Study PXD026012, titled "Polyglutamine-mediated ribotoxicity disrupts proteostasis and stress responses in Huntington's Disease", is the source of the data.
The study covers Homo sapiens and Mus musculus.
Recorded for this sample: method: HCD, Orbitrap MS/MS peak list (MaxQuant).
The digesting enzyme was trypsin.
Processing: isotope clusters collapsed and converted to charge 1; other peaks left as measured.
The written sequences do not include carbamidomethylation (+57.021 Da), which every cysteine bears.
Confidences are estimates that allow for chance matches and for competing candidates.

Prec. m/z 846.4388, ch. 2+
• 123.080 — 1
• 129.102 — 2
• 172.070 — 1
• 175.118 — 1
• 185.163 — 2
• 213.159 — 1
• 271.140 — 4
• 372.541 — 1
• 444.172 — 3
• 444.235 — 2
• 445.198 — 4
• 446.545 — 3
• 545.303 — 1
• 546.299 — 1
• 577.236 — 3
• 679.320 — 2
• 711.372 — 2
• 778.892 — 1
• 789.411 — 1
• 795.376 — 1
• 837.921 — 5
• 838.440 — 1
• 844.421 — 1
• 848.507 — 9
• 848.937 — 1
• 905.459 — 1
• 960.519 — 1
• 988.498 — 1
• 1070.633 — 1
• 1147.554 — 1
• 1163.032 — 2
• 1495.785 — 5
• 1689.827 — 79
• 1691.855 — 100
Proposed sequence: NGVKFSASGELGNGNIK
Estimated probability: 0.90
Alternatives: nothing close
Mods: none; Elemental formula: C72H118N22O25; Monoisotopic mass: 1690.8638 Da; Matched intensity: 48%; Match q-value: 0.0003; Source protein: Proliferating cell nuclear antigen (Pcna, P17918); Protein positions: 165-181; Taxon: Mus musculus; Order not shown by the fragments: K4-F5, S6-A7, S8-G12, N13-K17
Assignments: 129.102 y(1)-H2O, 172.070 b(2), 271.140 b(3), 545.303 y(5), 546.299 b(5), 711.372 y(14)^2+, 789.411 y(16)^2+, 837.921 parent-NH3^2+, 988.498 y(10), 1147.554 b(12), 1691.855 parent